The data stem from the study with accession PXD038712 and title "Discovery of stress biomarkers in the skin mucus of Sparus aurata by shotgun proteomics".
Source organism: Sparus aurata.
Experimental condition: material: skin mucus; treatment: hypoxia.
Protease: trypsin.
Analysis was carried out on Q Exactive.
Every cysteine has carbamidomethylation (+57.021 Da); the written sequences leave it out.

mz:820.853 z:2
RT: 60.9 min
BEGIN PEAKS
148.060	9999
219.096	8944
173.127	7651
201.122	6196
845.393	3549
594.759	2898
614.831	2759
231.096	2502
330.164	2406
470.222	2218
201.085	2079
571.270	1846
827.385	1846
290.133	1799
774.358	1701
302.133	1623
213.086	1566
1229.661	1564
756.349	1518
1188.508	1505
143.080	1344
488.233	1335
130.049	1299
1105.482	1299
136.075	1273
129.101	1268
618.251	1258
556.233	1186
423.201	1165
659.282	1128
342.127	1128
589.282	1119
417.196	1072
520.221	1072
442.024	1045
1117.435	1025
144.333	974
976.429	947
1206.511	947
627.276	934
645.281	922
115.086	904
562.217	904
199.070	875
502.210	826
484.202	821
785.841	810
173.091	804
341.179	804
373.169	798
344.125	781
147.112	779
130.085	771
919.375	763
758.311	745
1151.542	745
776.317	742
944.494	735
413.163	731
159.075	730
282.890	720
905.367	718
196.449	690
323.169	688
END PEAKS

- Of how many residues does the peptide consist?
  16 amino acid residues.

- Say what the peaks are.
  * 115.086 = internal AA-CO
* 130.049 = y_1-H2O
* 143.080 = internal AA
* 148.060 = y_1
* 159.075 = internal SA
* 173.091 = internal AT
* 173.127 = a_2
* 201.085 = y_2-H2O
* 201.122 = b_2
* 213.086 = internal ET-H2O
* 219.096 = y_2
* 231.096 = internal ET
* 290.133 = y_3
* 302.133 = internal TEA
* 330.164 = b_3
* 373.169 = internal TEAA
* 417.196 = b_4
* 470.222 = b_5-H2O
* 488.233 = b_5
* 502.210 = y_5-H2O
* 520.221 = y_5
* 571.270 = b_6-H2O
* 589.282 = b_6
* 756.349 = b_8-H2O
* 774.358 = b_8
* 827.385 = b_9-H2O
* 845.393 = b_9

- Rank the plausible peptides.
  TVESATGQAM(ox)ETEAAE (secure)

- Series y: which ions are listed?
  y1, y2, y3 and y5.

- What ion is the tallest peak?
  You are looking at y_1 at m/z 148.060, which corresponds to the last residue (E), charge 1+.